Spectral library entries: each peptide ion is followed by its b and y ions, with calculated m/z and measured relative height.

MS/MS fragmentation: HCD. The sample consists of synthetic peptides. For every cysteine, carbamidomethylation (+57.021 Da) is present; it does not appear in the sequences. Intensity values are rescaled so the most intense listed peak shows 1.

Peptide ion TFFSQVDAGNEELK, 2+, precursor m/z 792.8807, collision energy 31
[147.11, 0.09] = y_1
[249.12, 0.96] = b_2
[260.20, 0.12] = y_2
[389.24, 0.08] = y_3
[396.19, 0.21] = b_3
[483.22, 0.08] = b_4
[518.28, 0.10] = y_4
[611.28, 0.04] = b_5
[632.33, 0.08] = y_5
[689.35, 0.39] = y_6
[710.35, 0.03] = b_6
[760.38, 0.55] = y_7
[875.41, 1.00] = y_8
[974.48, 0.83] = y_9
[1102.54, 0.20] = y_10
[1189.57, 0.64] = y_11
[1336.64, 0.34] = y_12

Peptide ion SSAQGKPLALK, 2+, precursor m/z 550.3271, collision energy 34
[147.11, 0.55] = y_1
[175.07, 0.40] = b_2
[246.11, 0.11] = b_3
[260.20, 0.27] = y_2
[331.23, 0.17] = y_3
[363.75, 0.01] = y_7^2+
[374.17, 0.11] = b_4
[385.21, 0.03] = b_8^2+
[420.73, 0.01] = b_9^2+
[427.78, 0.13] = y_8^2+
[431.19, 0.07] = b_5
[444.32, 0.04] = y_4
[463.30, 0.52] = y_9^2+
[506.81, 0.31] = y_10^2+
[541.37, 0.89] = y_5
[559.28, 0.06] = b_6
[656.34, 0.01] = b_7
[669.47, 0.14] = y_6
[726.49, 1.00] = y_7
[769.42, 0.05] = b_8
[840.46, 0.22] = b_9
[854.55, 0.22] = y_8
[925.58, 0.29] = y_9
[953.54, 0.13] = b_10
[1012.61, 0.01] = y_10

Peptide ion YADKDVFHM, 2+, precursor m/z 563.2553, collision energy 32
[150.06, 0.12] = y_1
[235.11, 0.36] = b_2
[287.12, 1.00] = y_2
[350.13, 0.13] = b_3
[388.69, 0.19] = y_6^2+
[434.19, 0.37] = y_3
[446.21, 0.29] = y_7^2+
[478.23, 0.05] = b_4
[481.72, 0.56] = y_8^2+
[488.73, 0.22] = b_8^2+
[533.25, 0.18] = y_4
[593.26, 0.21] = b_5
[648.28, 0.45] = y_5
[692.33, 0.25] = b_6
[776.38, 0.28] = y_6
[839.39, 0.58] = b_7
[891.40, 0.75] = y_7
[962.44, 0.35] = y_8

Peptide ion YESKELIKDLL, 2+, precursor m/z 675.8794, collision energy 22
[132.10, 0.07] = y_1
[245.19, 0.13] = y_2
[293.11, 0.22] = b_2
[360.21, 0.06] = y_3
[488.31, 0.23] = y_4
[508.24, 0.03] = b_4
[529.83, 0.42] = y_9^2+
[553.79, 0.27] = b_9^2+
[594.35, 0.05] = y_10^2+
[601.39, 0.05] = y_5
[610.33, 1.00] = b_10^2+
[637.28, 0.10] = b_5
[714.48, 0.05] = y_6
[750.37, 0.09] = b_6
[843.52, 0.11] = y_7
[863.45, 0.39] = b_7
[991.55, 0.11] = b_8
[1058.65, 0.15] = y_9

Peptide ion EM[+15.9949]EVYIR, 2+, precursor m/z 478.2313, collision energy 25
[175.12, 0.17] = y_1
[277.09, 0.08] = b_2
[288.20, 0.22] = y_2
[340.19, 0.01] = y_5^2+
[406.13, 0.02] = b_3
[413.71, 0.09] = y_6^2+
[451.27, 1.00] = y_3
[505.20, 0.01] = b_4
[550.33, 0.32] = y_4
[668.26, 0.01] = b_5
[679.38, 0.76] = y_5